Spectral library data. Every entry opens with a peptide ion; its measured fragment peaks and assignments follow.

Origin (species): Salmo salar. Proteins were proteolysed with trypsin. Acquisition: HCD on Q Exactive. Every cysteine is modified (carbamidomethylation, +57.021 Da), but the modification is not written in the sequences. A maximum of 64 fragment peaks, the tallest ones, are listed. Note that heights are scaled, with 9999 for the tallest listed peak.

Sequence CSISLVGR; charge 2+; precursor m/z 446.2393
70.066[2057]
72.082[2607] imm. V
73.048[1902]
84.082[1963]
86.097[9999] imm. L/I
88.040[569]
91.058[7280]
92.058[440]
92.362[509]
110.072[1416]
111.056[461]
112.087[480] imm. R-17
116.017[464]
120.081[621]
129.066[874]
129.102[2881]
133.043[3828] a1
136.075[797]
139.050[1288]
143.117[1074]
149.045[1126]
157.061[2370]
158.092[806] y1-17
161.038[462]
167.055[4204]
168.055[901]
171.112[654]
173.128[1111] internal SI-28
175.053[1021]
175.119[2372] y1
185.165[973]
201.123[1662] internal SI
202.064[509]
203.049[760]
215.114[792] y2-17
220.075[3376] a2
223.063[485]
225.042[873]
226.043[437]
230.059[2079] b2-18
232.140[1366] y2
248.069[2929] b2
251.150[550]
286.666[714]
296.196[428]
305.194[967]
314.180[716] y3-17
331.208[1636] y3
341.018[496]
342.998[491]
343.142[1074] b3-18
343.998[562]
359.027[7621]
359.240[443]
360.028[8066]
361.025[1990]
361.155[427] b3
444.292[1393] y4
472.325[951]
531.324[6650] y5
609.382[508]
644.408[3203] y6
722.465[453]
731.439[1551] y7
Confidence: 99%

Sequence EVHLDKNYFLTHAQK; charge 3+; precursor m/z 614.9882
129.102[9999] y1-18
132.517[1135]
136.076[8866] imm. Y
147.113[1932] y1
173.129[1359]
183.112[2488]
195.697[1206]
201.123[8534] a2
239.114[1830] internal TH
251.150[2058] internal HL
314.949[1515]
346.209[3298] y3
348.167[9472] b3-18
366.177[8754] b3
449.051[2085]
461.254[1969] b4-18
477.247[2768]
504.263[1858] y8^2+
550.790[2280]
584.319[3906] y5
595.689[2169]
649.641[2438]
697.401[8002] y6
844.468[2304] y7
1007.522[2319] y8
Confidence: 99%

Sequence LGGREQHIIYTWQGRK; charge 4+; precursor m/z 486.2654
136.076[2573] imm. Y
159.092[8778] imm. W
170.061[689]
175.119[870]
178.134[978]
187.087[431]
199.180[729]
223.155[391] internal HI-28
232.140[2490]
236.137[294] y4-17^2+
237.122[441]
249.160[897] internal IY-28
251.151[348] internal HI
260.140[373] b7^3+
277.154[687] internal IY
319.162[3149]
333.159[2181]
337.691[370] y5^2+
342.188[378] internal QGR
343.172[1173] internal GRE
343.210[435] y3-17
360.197[2949]
360.236[3479] y3
375.704[9545]
389.701[9999] b7^2+
423.238[326]
432.246[4438]
446.243[7216] b8^2+
454.242[679]
469.745[431] y7^2+
471.270[2436] y4-17
488.295[5595] y4
488.788[864]
502.783[2710] b9^2+
513.278[749] b5
526.289[633] y8^2+
528.258[769]
545.280[764]
546.277[1080]
569.292[306]
584.317[1136] b10^2+
613.344[837] a6
625.837[827] b11-18^2+
626.336[1095] b11-18^2+ isotope
637.316[1354]
641.336[2315] b6
647.324[736]
657.348[315] y5-17
665.313[2878]
674.373[3584] y5
678.348[401]
750.403[1409] a7
758.413[289]
775.418[2739] y6
778.396[6064] b7
810.396[899]
863.489[689] a8
874.452[286] b8-17
891.482[1460] b8
920.482[317] y7-18
921.461[664] y7-17
938.485[2590] y7
1034.547[350] y8-17
1051.567[1588] y8
Confidence: 99%

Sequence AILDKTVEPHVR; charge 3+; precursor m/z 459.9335
102.056[603] imm. E
110.072[1311] imm. H
115.087[318]
120.081[1764]
129.102[9999]
129.112[360] imm. R
130.087[610]
136.076[1213]
143.118[299]
147.113[1357]
157.134[7402] a2
159.113[339]
162.382[330]
167.055[423]
173.129[590] internal TV-28
175.119[2717] y1
185.093[311]
185.128[2147] b2
185.165[1138]
196.144[986]
197.128[1925]
197.167[365]
201.122[531] internal TV
207.125[322] internal PH-28
209.093[318]
213.159[411]
214.155[455]
225.044[327]
225.122[498]
226.118[1866]
235.119[1084] internal PH
239.095[544]
244.130[619] internal DK
254.653[1434] y4^2+
258.144[442]
274.186[622] y2
299.060[383]
340.152[386]
345.178[320] internal DKT
389.070[347]
390.200[1488]
394.218[370] y3-17
411.247[615] y3
420.228[338]
440.250[327]
450.237[1915]
483.280[410] y8^2+
491.276[329] y4-17
508.299[4343] y4
540.793[339] y9^2+
560.306[543]
619.331[337] y5-18
637.338[1231] y5
649.506[412]
675.321[311]
676.344[529]
707.350[1108]
736.414[2178] y6
737.408[981]
762.804[305]
829.800[378]
837.456[3569] y7
965.555[390] y8
1120.230[334]
Confidence: 99%